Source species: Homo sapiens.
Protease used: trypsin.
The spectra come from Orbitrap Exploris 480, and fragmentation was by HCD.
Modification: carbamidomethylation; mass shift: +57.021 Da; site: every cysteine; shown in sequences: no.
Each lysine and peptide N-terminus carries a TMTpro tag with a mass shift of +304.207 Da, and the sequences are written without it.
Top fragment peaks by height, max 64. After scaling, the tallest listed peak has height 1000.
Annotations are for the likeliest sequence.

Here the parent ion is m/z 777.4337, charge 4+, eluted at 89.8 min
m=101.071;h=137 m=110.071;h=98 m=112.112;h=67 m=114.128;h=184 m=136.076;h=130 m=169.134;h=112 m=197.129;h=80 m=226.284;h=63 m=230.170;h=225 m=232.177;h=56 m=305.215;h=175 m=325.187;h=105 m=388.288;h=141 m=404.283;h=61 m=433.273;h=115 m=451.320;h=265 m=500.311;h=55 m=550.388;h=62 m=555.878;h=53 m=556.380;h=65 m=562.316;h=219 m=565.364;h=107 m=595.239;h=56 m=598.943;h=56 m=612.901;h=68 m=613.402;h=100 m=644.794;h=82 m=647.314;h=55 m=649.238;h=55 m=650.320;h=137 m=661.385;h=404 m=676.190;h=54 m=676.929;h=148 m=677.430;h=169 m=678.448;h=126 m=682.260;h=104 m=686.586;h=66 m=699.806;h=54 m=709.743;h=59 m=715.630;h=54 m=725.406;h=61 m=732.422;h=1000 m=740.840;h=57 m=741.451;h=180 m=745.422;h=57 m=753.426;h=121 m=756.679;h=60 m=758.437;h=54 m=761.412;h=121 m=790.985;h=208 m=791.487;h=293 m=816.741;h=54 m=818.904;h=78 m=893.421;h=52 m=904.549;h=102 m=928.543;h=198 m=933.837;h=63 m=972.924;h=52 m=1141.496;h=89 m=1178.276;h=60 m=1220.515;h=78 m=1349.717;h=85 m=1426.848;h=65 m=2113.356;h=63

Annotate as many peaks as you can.
ion	m/z
y1	451.320
y2	565.364
y3	678.448
y4^2+	555.878
y5^2+	612.901
y6^2+	676.929
y7^2+	741.451
y8^2+	790.985
y10^2+	904.549
b1	433.273
b2	562.316
b3	661.385
b4	732.422
b6	928.543
int. PV-28	169.134
int. PV	197.129
int. PVQ	325.187
int. PVQY[Phospho]N	682.260
imm(Q)	101.071
imm(Y)	136.076
cleaved tag	305.215
y4^2+ isotope	556.380
y5^2+ isotope	613.402
y6^2+ isotope	677.430
y8^2+ isotope	791.487

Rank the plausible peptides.
QEVAPVQY[Phospho]NIVEQNKLNK
Estimated confidence: high, 99%

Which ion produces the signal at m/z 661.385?
m/z 661.385 = b3; the first 3 residues (QEV), charge 1+.

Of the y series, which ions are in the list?
y1, y2, y3, y4, y5, y6, y7, y8 and y10.

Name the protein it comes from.
Roundabout homolog 1 (ROBO1, Q9Y6N7), residues 1107 to 1124.